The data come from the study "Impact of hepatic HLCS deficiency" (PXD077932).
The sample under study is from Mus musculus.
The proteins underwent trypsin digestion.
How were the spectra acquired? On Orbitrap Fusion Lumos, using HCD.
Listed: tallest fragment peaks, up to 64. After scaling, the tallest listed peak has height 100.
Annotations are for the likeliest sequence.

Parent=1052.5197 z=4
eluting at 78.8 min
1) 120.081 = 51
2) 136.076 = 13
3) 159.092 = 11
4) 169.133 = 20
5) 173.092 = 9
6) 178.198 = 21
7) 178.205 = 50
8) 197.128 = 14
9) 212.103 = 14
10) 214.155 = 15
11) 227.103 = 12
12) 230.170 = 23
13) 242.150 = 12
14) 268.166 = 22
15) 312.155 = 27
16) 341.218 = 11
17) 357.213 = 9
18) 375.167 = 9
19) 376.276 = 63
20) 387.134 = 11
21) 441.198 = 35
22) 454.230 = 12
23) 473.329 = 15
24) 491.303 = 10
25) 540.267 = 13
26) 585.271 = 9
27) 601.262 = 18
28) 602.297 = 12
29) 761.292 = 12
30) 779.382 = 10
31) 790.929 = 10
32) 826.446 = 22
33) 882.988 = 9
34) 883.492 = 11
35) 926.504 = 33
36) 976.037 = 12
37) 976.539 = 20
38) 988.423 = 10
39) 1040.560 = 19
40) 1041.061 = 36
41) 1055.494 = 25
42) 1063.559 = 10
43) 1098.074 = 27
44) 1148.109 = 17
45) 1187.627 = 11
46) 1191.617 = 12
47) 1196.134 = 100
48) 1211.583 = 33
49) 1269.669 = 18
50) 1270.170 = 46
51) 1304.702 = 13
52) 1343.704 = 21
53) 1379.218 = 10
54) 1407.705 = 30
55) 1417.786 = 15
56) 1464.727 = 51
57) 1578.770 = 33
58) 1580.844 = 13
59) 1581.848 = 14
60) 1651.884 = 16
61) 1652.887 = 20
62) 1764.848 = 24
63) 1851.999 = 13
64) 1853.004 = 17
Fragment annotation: 376.276 [y1] | 491.303 [y2] | 1063.559 [y7] | 1191.617 [y8] | 1304.702 [y9] | 1417.786 [y10] | 1580.844 [y11] | 790.929 [y11++] | 1651.884 [y12] | 826.446 [y12++] | 882.988 [y13++] | 1851.999 [y14] | 926.504 [y14++] | 976.037 [y15++] | 1040.560 [y16++] | 1098.074 [y17++] | 1196.134 [y19++] | 1269.669 [y20++] | 173.092 [b2] | 357.213 [b4] | 602.297 [b6] | 988.423 [b9] | 1187.627 [y19-NH3++] | 268.166 [b3-H2O] | 454.230 [b5-NH3] | 585.271 [b6-NH3] | 169.133 [int(PV-CO)] | 197.128 [int(PV)] | 214.155 [int(LQ-CO)] | 227.103 [int(PE)] | 242.150 [int(LQ)] | 312.155 [int(PVD)] | 387.134 [int(C(cam)PE)] | 441.198 [int(PVDE)] | 540.267 [int(PVDEV)] | 120.081 [F immonium] | 136.076 [Y immonium] | 230.170 [intact tag] | 883.492 [y13++ isotope] | 976.539 [y15++ isotope] | 1041.061 [y16++ isotope] | 1270.170 [y20++ isotope] | 1581.848 [y11 isotope] | 1652.887 [y12 isotope] | 1853.004 [y14 isotope]
Candidates, best first:
1. ATIANMC(cam)PEYGATAAFFPVDEVSIAYLLQTGREEDK(tmt): very high, 99%
Elemental formula: C184[13C]4H289N44[15N]O60S2; Calculated mass: 4206.0492 Da; Source protein: Cytoplasmic aconitate hydratase (Aco1, P28271); Species: Mus musculus; Precursor neutral mass: 4206.050 Da